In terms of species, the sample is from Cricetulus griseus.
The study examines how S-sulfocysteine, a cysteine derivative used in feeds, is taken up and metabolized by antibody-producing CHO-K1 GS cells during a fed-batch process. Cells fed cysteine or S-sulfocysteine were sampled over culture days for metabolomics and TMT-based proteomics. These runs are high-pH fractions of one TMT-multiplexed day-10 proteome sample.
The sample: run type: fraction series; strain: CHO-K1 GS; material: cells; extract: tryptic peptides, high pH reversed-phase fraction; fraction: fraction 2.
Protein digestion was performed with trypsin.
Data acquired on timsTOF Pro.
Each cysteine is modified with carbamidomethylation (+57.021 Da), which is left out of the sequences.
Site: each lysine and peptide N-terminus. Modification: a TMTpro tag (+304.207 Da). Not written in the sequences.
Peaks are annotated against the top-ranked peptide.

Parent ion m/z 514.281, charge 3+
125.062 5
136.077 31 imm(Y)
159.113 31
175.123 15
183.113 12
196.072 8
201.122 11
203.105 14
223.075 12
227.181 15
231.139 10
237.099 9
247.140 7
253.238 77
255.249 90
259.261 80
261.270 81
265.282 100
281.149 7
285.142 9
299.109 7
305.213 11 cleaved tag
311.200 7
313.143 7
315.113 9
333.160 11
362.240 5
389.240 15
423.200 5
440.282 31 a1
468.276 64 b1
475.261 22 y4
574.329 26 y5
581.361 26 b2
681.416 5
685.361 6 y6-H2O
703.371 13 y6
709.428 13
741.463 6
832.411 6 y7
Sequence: YLQEEVSVNR
Reliability: 0.99
Monoisotopic mass: 1539.8218 Da | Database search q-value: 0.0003 | Measured neutral mass: 1539.821 Da